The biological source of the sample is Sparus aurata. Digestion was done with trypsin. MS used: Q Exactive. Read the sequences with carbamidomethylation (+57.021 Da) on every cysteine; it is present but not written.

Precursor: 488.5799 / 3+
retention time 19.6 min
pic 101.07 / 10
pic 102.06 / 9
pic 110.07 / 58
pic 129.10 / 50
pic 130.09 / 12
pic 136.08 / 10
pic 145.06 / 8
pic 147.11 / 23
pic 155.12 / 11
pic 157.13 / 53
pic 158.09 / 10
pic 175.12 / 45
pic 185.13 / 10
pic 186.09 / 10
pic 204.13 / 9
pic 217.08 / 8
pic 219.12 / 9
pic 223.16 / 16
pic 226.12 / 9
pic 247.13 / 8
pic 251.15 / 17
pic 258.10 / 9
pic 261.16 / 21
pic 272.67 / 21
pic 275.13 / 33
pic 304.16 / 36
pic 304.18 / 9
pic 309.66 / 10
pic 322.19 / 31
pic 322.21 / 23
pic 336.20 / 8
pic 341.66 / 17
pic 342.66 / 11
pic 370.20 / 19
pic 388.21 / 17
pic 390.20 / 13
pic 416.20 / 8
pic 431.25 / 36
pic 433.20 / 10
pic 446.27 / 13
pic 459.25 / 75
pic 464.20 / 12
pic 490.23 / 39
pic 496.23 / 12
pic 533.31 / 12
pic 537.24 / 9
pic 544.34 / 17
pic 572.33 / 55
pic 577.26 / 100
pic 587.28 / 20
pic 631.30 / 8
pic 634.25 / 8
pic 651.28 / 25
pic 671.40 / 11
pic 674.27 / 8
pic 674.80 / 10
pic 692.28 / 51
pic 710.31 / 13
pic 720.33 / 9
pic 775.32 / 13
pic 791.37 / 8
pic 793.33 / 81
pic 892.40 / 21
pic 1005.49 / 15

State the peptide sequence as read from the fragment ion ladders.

The neutral mass calculated from the precursor m/z 488.5799 and charge 3+ is 1462.718 Da.

y ladder as read from the C-terminus, with water plus a proton (19.018) as the base:
y1 175.12: +156.10 = R
y2 304.16: +129.04 = E
y3 433.20: +129.04 = E
y4 490.23: +57.03 = G
y5 577.26: +87.03 = S
y6 692.28: +115.02 = D
y7 793.33: +101.05 = T
y8 892.40: +99.07 = V
y9 1005.49: +113.09 = L/I
What is left from the last y ion to MH+: 458.24 = a stretch of undetermined residues

Stepping through the b ions from the N-terminus, beginning from a proton (1.007):
b2 185.13: +184.12 = a gap (could be A + L/I, in either order)
b3 322.19: +137.06 = H
b4 459.25: +137.06 = H
b5 572.33: +113.08 = L/I
b6 671.40: +99.07 = V

Putting the steps together: [184.12]HHLVTDSGEER. This is not a full sequence. Each L may be isoleucine.

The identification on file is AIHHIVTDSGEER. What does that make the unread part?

AI weighs 184.121, for the gap of 184.12.
The whole peptide comes to 1462.716 Da, against 1462.718 measured.

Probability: 0.99
Explained peaks: 577.26: y5, 793.33: y7, 459.25: b4, 110.07: imm H, 572.33: b5, 157.13: a2, 692.28: y6, 175.12: y1, 490.23: y4, 304.16: y2, 431.25: a4, 275.13: internal-HH, 322.19: b3, 892.40: y8, 388.21: internal-IHH, 251.15: internal-IH, 544.34: a5, 223.16: internal-IH-CO, 1005.49: y9, 775.32: y7-H2O, 671.40: b6, 433.20: y3, 158.09: y1-NH3, 185.13: b2, 304.18: b3-H2O, 102.06: imm E, 674.27: y6-H2O, 217.08: internal-TD, 336.20: b6++, 145.06: internal-SG, 247.13: internal-HH-CO, 631.30: y11-H2O++